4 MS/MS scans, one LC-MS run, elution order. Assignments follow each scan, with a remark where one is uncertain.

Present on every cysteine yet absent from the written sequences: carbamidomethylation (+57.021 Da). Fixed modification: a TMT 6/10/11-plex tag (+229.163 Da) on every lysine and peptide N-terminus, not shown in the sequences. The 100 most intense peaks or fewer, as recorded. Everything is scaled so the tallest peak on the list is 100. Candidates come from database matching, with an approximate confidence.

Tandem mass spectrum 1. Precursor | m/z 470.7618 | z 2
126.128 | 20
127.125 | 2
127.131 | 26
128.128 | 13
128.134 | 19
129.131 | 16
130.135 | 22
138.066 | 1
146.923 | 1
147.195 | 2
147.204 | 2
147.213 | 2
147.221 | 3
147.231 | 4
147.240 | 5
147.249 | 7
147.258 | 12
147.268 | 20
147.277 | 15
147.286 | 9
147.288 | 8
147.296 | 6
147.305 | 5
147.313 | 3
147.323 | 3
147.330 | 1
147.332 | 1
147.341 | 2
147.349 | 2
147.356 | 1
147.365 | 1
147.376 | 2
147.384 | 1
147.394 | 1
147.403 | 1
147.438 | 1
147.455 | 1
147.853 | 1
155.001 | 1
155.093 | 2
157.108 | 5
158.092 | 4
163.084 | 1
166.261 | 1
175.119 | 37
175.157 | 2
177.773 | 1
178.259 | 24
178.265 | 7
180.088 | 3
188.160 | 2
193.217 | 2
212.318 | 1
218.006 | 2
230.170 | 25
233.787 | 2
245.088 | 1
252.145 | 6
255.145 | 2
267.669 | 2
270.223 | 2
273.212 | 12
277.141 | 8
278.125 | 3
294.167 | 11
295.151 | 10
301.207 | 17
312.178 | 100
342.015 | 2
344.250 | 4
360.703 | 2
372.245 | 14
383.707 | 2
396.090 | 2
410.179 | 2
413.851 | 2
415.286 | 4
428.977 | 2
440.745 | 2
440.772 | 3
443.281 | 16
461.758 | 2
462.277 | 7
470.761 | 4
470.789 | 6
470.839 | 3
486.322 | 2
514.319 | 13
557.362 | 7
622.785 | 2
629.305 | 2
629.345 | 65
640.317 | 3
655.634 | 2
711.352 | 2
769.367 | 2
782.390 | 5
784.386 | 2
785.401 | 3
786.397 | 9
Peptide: AAAADHR (prob. 65%)
Measured neutral mass: 939.509 Da
Annotation: 312.178 (y2) | 629.345 (b5) | 175.119 (y1) | 127.131 (tag reporter) | 230.170 (cleaved tag) | 130.135 (tag reporter) | 126.128 (tag reporter) | 128.134 (tag reporter) | 301.207 (b1) | 129.131 (tag reporter) | 443.281 (b3) | 372.245 (b2) | 128.128 (tag reporter) | 514.319 (b4) | 273.212 (a1) | 294.167 (y2-H2O) | 295.151 (y2-NH3) | 157.108 (y1-H2O) | 158.092 (y1-NH3) | 415.286 (a3) | 344.250 (a2) | 470.761 (p^2) | 640.317 (y6) | 127.125 (tag reporter) | 486.322 (a4) | 410.179 (y3-NH3) | 461.758 (p-H2O^2) | 383.707 (b6^2)

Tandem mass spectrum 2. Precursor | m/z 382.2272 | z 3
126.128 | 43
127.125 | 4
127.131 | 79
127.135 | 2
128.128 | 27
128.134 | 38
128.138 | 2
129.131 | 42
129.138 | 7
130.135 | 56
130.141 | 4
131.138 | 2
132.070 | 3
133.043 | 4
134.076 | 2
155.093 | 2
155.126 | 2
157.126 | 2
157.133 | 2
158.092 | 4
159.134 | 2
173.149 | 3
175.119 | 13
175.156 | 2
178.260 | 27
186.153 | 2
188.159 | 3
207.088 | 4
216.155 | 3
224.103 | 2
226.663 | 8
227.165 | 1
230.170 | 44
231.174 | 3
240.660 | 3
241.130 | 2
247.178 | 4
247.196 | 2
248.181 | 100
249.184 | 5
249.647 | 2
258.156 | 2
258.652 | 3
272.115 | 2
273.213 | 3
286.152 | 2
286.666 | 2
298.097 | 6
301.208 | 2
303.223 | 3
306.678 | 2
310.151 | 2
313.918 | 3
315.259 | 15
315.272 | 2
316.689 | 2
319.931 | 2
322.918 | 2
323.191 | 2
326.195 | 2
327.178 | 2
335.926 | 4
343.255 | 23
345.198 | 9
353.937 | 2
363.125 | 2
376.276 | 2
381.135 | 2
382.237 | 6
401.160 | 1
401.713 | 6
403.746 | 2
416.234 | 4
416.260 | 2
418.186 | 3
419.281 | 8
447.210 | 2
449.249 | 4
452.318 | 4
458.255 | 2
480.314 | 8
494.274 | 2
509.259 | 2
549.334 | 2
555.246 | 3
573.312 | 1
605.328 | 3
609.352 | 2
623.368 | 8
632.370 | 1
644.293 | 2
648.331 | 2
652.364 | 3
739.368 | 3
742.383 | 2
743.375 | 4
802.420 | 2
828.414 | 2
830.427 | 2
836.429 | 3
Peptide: none found
Measured neutral mass: 1143.660 Da

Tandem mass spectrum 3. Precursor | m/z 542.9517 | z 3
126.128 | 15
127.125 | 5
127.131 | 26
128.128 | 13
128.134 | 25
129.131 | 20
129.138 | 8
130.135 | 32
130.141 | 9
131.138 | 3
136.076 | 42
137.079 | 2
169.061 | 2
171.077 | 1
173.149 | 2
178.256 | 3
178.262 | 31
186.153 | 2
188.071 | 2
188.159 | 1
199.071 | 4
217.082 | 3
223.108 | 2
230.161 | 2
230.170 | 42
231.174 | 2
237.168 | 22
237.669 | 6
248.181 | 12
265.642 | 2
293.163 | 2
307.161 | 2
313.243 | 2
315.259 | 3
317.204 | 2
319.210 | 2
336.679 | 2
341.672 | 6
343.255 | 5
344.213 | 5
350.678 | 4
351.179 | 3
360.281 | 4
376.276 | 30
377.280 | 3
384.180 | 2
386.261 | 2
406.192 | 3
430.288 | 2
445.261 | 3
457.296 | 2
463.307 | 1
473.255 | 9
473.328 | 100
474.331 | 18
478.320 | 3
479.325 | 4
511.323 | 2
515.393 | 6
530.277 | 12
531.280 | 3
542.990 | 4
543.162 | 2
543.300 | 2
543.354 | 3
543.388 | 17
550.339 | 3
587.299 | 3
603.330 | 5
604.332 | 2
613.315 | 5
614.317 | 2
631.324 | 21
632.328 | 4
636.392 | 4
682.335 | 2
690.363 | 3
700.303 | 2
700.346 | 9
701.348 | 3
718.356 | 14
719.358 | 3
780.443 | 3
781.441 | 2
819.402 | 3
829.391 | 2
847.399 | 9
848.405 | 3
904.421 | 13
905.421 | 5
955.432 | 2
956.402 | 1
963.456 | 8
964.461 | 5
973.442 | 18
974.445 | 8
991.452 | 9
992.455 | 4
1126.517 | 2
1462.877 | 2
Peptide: NEGTSEGSYPK (prob. 99%)
Measured neutral mass: 1625.833 Da
Annotation: 473.328 (y2) | 136.076 (immonium Y) | 230.170 (cleaved tag) | 130.135 (tag reporter) | 376.276 (y1) | 127.131 (tag reporter) | 128.134 (tag reporter) | 237.168 (y2^2) | 631.324 (b4) | 129.131 (tag reporter) | 474.331 (y2 M+1) | 973.442 (b8-H2O) | 126.128 (tag reporter) | 718.356 (b5) | 904.421 (b7) | 128.128 (tag reporter) | 530.277 (b3) | 991.452 (b8) | 700.346 (b5-H2O) | 473.255 (b2) | 130.141 (tag reporter) | 847.399 (b6) | 974.445 (b8-H2O M+1) | 963.456 (a8) | 129.138 (tag reporter) | 237.669 (y2^2 M+1) | 344.213 (b1) | 603.330 (a4) | 613.315 (b4-H2O) | 127.125 (tag reporter) | 905.421 (b7 M+1) | 964.461 (a8 M+1) | 636.392 (y3) | 992.455 (b8 M+1) | 199.071 (int(SE-H2O)) | 632.328 (b4 M+1) | 217.082 (int(SE)) | 701.348 (b5-H2O M+1) | 377.280 (y1 M+1) | 531.280 (b3 M+1) | 690.363 (a5) | 780.443 (y5) | 848.405 (b6 M+1) | 445.261 (a2) | 131.138 (tag reporter) | 819.402 (a6) | 719.358 (b5 M+1) | 137.079 (immonium Y M+1) | 231.174 (cleaved tag M+1) | 614.317 (b4-H2O M+1) | 829.391 (b6-H2O) | 604.332 (a4 M+1) | 781.441 (y5 M+1)

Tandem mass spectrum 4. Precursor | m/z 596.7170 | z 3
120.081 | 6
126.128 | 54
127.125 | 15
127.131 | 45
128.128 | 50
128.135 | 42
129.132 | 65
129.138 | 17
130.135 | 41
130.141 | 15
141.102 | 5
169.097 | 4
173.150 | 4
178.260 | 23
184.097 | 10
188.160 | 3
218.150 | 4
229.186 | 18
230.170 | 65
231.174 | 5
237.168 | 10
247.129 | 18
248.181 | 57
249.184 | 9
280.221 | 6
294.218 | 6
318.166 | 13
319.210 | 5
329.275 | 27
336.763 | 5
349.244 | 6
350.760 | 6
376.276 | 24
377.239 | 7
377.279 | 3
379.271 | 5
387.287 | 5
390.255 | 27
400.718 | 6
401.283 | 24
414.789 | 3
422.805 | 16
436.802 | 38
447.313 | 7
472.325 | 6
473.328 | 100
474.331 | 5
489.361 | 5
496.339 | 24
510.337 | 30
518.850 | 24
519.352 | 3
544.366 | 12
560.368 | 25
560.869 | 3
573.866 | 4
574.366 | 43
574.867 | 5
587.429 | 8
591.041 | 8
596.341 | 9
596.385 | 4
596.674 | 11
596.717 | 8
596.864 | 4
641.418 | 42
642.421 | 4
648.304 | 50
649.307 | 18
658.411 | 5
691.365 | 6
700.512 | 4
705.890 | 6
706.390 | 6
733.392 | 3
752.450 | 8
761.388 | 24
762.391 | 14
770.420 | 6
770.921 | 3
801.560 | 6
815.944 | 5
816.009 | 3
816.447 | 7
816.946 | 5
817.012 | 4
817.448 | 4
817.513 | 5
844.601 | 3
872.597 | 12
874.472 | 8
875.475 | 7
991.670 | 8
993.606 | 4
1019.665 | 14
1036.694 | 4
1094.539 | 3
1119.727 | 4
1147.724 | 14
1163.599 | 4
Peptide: KLTAFQPAPK (prob. 99%)
Measured neutral mass: 1787.129 Da
Annotation: 473.328 (y2) | 230.170 (cleaved tag) | 129.132 (tag reporter) | 126.128 (tag reporter) | 128.128 (tag reporter) | 127.131 (tag reporter) | 574.366 (b6^2) | 641.418 (y4) | 128.135 (tag reporter) | 130.135 (tag reporter) | 436.802 (b4^2) | 510.337 (b5^2) | 376.276 (y1) | 401.283 (b3^2) | 129.138 (tag reporter) | 127.125 (tag reporter) | 130.141 (tag reporter) | 1019.665 (b5) | 1147.724 (b6) | 544.366 (y3) | 872.597 (b4) | 237.168 (y2^2) | 596.717 (p^3) | 752.450 (y5-NH3) | 587.429 (b1) | 591.041 (p-NH3^3) | 991.670 (a5) | 350.760 (b2^2) | 294.218 (b1^2) | 801.560 (b3) | 120.081 (immonium F) | 474.331 (y2 M+1) | 231.174 (cleaved tag M+1) | 574.867 (b6^2 M+1) | 658.411 (b8^2) | 1119.727 (a6) | 700.512 (b2) | 642.421 (y4 M+1) | 844.601 (a4) | 377.279 (y1 M+1)

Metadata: Sample species: Cricetulus griseus. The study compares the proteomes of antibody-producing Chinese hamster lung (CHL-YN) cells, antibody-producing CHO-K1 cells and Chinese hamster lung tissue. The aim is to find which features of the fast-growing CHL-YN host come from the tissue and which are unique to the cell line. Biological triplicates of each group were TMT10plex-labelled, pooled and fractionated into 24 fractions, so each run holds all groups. The sample: tmt channels: CHO-K1-IgG cells, CHL-YN-IgG cells, lung tissue (triplicates); fraction: 23. Proteins were subjected to digestion with trypsin. Measured on Orbitrap Fusion Lumos (HCD).